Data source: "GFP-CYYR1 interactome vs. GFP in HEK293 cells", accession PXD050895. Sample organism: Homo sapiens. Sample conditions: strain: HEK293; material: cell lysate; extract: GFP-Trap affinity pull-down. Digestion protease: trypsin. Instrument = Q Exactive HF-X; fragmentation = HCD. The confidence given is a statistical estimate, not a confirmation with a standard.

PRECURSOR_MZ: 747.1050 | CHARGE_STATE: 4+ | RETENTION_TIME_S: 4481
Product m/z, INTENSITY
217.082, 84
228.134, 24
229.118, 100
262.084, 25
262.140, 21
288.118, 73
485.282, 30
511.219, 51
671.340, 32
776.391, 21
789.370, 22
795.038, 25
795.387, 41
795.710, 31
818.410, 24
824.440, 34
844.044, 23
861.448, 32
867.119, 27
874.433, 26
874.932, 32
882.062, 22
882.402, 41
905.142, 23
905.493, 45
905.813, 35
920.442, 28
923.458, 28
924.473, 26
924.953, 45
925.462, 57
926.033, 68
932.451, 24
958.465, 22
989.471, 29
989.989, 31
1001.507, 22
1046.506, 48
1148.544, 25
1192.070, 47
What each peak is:
y2+ +DK: 262.140
y8+: 920.442
y15++: 874.433
y16++ +T: 924.953
y17++ +E: 989.471
y18++ +N: 1046.506
y20++ +GF: 1148.544
y21++ +S: 1192.070
y21+++: 795.038
y22+++ +M(ox): 844.044
y23+++ +N: 882.062
b2+ +ID: 229.118
int. AES: 288.118
int. KRAE: 485.282
y15++ isotope: 874.932
y23+++ isotope: 882.402
y16++ isotope: 925.462
Candidates, best first:
* IDINM(ox)SGFNETDDLKRAESMLQQADK | 90%
Formula: C123H201N35O47S2
Calculated mass: 2984.3856 Da
Precursor mass error: +1.8 ppm
Bond coverage: 11 of 25
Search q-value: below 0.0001
Taxon: Homo sapiens
Residues the ladder does not order: I1-D2, G7-F8, D12-E18, S19-A24, D25-K26